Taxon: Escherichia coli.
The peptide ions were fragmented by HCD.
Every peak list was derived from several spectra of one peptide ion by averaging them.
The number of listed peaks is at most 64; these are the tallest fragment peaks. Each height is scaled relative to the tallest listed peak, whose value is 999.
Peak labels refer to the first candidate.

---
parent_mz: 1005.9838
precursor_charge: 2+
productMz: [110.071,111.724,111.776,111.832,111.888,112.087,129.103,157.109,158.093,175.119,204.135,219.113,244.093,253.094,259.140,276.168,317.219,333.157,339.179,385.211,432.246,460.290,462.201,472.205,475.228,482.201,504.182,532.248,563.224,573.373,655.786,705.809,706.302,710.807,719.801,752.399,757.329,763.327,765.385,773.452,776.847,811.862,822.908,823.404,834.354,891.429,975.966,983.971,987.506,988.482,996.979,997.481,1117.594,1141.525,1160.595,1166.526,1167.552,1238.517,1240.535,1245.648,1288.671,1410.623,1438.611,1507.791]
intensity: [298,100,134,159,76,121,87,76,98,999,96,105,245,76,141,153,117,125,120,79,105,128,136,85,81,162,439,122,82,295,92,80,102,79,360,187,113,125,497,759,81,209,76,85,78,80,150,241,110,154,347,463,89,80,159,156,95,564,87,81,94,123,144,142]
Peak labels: 175.119 (y1); 276.168 (y2); 460.290 (y4); 573.373 (y5); 773.452 (y7); 1507.791 (y15); 822.908 (y16(2+)); 891.429 (y17(2+)); 504.182 (b5); 1238.517 (b13); 1438.611 (b15); 719.801 (b15(2+)); 811.862 (b17(2+)); 157.109 (y1-H2O); 158.093 (y1-NH3); 259.140 (y2-NH3); 710.807 (b15-H2O(2+)); 996.979 (p-H2O(2+)); 997.481 (p-NH3(2+)); 244.093 (internal GDA); 385.211 (internal AEIA); 110.071 (immonium H); 112.087 (immonium R-NH3); 823.404 (y16(2+)+i)
What it could be:
* AGTHDSHGAPLGDAEIALTR plus a sodium ion in place of a proton (+21.982 Da), site not determined: very likely
Protein match: Transketolase 1 (tktA, P27302) | Protein's organism: Escherichia coli